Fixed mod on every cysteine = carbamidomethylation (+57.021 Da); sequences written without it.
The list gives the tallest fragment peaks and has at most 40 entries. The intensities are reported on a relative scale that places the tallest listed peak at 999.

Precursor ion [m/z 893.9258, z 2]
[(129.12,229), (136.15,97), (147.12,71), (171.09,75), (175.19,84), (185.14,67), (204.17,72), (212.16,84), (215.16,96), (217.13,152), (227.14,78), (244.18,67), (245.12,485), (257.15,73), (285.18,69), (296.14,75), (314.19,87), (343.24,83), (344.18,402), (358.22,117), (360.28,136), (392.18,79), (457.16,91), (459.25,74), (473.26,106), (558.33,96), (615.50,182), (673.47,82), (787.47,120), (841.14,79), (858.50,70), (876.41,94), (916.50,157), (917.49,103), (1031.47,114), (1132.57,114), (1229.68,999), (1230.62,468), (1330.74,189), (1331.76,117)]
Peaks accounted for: 175.19 y1+ +R, 360.28 y3+ +GQ, 473.26 y4+ +I, 673.47 y6+ +AE, 787.47 y7+ +N, 916.50 y8+ +E, 1031.47 y9+ +D, 1132.57 y10+ +T, 1229.68 y11+ +P, 615.50 y11++, 1330.74 y12+ +T, 245.12 b2+ +DE, 344.18 b3+ +V, 457.16 b4+ +L, 558.33 b5+ +T, 285.18 y2-H2O+, 343.24 y3-NH3+, 227.14 b2-H2O+, 217.13 a2+, 917.49 y8+ M+1, 1230.62 y11+ M+1, 1331.76 y12+ M+1
Match: DEVLTPTDENAEIGQR - very high, 99%
Chemical formula: C73H119N21O31 | Precursor error: -0.6 ppm | Share of listed intensity explained: 73% | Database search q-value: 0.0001 | Source protein: Metalloendopeptidase (A0A913XBV8) | Observed mass: 1785.837 Da

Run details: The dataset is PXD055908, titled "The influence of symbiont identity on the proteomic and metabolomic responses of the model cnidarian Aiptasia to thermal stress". Sample species: Exaiptasia diaphana. Conditions of this sample: material: host tissue fraction (symbionts removed). Protease for the digest: trypsin. For these measurements the instrument was Orbitrap Fusion Lumos and fragmentation was done by HCD. Fragments were measured at unit resolution, so match them within 0.5 m/z.